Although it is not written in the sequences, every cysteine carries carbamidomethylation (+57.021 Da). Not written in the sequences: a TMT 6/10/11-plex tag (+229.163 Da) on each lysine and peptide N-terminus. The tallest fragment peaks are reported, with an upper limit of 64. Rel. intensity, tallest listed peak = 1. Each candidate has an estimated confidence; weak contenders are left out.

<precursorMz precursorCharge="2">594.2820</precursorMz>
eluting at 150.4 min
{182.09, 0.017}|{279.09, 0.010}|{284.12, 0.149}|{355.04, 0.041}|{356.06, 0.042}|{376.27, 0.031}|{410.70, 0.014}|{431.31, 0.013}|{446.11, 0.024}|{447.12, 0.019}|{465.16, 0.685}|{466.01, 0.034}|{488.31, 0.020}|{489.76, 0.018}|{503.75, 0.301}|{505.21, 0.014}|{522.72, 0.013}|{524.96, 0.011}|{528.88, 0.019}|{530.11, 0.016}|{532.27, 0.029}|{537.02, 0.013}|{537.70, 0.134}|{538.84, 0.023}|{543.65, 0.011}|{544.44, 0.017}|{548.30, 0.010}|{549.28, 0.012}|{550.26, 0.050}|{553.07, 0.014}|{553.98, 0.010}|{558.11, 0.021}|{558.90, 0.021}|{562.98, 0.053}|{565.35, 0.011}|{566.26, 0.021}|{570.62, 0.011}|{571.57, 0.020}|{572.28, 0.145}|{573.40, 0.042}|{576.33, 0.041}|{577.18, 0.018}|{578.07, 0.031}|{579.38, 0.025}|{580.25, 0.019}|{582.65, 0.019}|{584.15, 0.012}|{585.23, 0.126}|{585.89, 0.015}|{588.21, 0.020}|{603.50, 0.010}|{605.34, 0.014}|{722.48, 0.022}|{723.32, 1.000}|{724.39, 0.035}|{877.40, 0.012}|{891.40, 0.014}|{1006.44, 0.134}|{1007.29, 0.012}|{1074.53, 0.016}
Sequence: YCGLPGEY
Conf.: confident
Theoretical neutral mass: 1186.5532 Da; Cleavages seen: 3 of 7; Source protein: Fibrinogen beta chain (Fgb, P14480); Observed mass: 1186.549 Da; Termini: one end was not made by the enzyme; Residues the ladder does not order: Y1-G3, P5-E7
Fragment annotation: y(4) at 465.16; y(4) iso1 at 466.01; y(5) at 578.07; parent-H2O++ at 585.23; b(4) at 723.32; b(4) iso1 at 724.39; b(7) at 1006.44; b(7) iso1 at 1007.29

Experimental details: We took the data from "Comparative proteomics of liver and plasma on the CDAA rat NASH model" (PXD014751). The sample was sourced from Rattus norvegicus. Conditions of this sample: strain: Han Wistar (RjHan:WI); time: 12 weeks on diet; diet: CDAA and CSAA animals mixed in one TMT plex. Digestion of the proteins employed trypsin. Instrument and fragmentation method: Orbitrap Fusion Lumos, CID. Expect fragment mass errors of up to 0.5 m/z.